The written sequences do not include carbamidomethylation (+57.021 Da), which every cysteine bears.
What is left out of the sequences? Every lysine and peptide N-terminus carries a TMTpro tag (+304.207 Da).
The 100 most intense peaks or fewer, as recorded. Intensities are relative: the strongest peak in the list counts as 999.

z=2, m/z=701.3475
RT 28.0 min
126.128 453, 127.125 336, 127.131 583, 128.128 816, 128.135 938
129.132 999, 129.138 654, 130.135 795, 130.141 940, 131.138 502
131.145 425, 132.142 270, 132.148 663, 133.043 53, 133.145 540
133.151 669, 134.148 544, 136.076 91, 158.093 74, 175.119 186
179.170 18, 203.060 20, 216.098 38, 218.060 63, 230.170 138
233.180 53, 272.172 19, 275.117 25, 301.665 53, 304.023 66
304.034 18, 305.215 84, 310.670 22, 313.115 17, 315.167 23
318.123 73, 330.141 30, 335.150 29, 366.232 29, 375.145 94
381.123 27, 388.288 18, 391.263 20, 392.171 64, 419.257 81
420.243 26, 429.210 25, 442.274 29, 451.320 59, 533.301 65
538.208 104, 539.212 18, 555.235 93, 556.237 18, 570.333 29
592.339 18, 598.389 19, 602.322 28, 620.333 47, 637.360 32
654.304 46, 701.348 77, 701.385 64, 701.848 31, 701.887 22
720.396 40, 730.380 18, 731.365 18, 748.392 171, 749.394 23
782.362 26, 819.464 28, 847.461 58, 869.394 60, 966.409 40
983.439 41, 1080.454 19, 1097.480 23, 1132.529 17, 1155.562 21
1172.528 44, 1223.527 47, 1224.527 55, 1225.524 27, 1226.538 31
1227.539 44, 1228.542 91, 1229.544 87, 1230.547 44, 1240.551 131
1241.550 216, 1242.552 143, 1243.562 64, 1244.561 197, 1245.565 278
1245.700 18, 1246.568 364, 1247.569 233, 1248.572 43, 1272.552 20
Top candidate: NNSQVYGCR
Probability correct: 0.99
Lower-ranked matches: n/a
Modifications: only the fixed ones
Formula: C51[13C]7H93N17[15N]2O19S
Error: +0.9 ppm
Explained intensity: 80%
Protein match: Peroxisomal acyl-coenzyme A oxidase 3 (Acox3, Q63448)
Species: Rattus norvegicus
Assignments: [(175.12, "y1"), (335.15, "y2"), (392.17, "y3"), (555.24, "y4"), (654.30, "y5"), (782.36, "y6"), (869.39, "y7"), (983.44, "y8"), (419.26, "b1"), (533.30, "b2"), (620.33, "b3"), (748.39, "b4"), (847.46, "b5"), (158.09, "y1-NH3"), (318.12, "y2-NH3"), (375.15, "y3-NH3"), (538.21, "y4-NH3"), (966.41, "y8-NH3"), (602.32, "b3-H2O"), (730.38, "b4-H2O"), (731.37, "b4-NH3"), (391.26, "a1"), (592.34, "a3"), (720.40, "a4"), (819.46, "a5"), (701.35, "precursor(2+)"), (315.17, "int(SQV)"), (330.14, "int(NSQ)"), (381.12, "int(YGC)"), (429.21, "int(NSQV)"), (133.04, "imm(C(cam))"), (136.08, "imm(Y)"), (305.22, "tag ion"), (126.13, "tag reporter"), (127.13, "tag reporter"), (127.13, "tag reporter"), (128.13, "tag reporter"), (128.14, "tag reporter"), (129.13, "tag reporter"), (129.14, "tag reporter"), (130.14, "tag reporter"), (130.14, "tag reporter"), (131.14, "tag reporter"), (131.15, "tag reporter"), (132.14, "tag reporter"), (132.15, "tag reporter"), (133.15, "tag reporter"), (133.15, "tag reporter"), (134.15, "tag reporter"), (539.21, "y4-NH3 M+1"), (556.24, "y4 M+1"), (701.85, "precursor(2+) M+1"), (749.39, "b4 M+1")]

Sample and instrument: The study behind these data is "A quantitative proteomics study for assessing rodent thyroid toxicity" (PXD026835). The sample was taken from Rattus norvegicus. Experimental condition: strain: Wistar (RjHan:WI), male; material: liver; fraction: 1. The digesting enzyme was trypsin. Mass spectrometer Q Exactive HF, fragmentation HCD.